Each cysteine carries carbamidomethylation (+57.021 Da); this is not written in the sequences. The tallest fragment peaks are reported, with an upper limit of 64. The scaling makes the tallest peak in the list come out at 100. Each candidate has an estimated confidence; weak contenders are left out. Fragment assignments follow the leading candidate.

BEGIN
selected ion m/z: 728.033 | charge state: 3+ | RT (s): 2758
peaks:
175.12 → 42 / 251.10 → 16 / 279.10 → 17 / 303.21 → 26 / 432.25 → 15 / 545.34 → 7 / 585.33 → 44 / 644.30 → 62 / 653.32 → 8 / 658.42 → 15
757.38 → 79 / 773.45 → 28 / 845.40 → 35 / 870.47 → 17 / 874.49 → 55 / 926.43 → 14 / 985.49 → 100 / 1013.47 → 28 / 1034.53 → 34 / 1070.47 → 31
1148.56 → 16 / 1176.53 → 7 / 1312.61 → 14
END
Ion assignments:
mz,ion
175.12,y1
303.21,y2
432.25,y3
545.34,y4
658.42,y5
773.45,y6
874.49,y7
1034.53,y8
1312.61,y10
644.30,b5
757.38,b6
870.47,b7
985.49,b8
1148.56,b9
251.10,int DY-CO
279.10,int DY
Candidates, best first:
- RQETEILDYCTDLIEKR 0.99
Calculated monoisotopic mass: 2181.0736 Da
Bonds covered: 12 of 16
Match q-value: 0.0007

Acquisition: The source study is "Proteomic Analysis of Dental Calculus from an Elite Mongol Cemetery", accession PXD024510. The sample: organism: Homo sapiens; material: dental calculus (archaeological); extract: SP3 protein extraction, trypsin digest. Proteins were subjected to digestion with trypsin. Acquisition instrument: Q Exactive.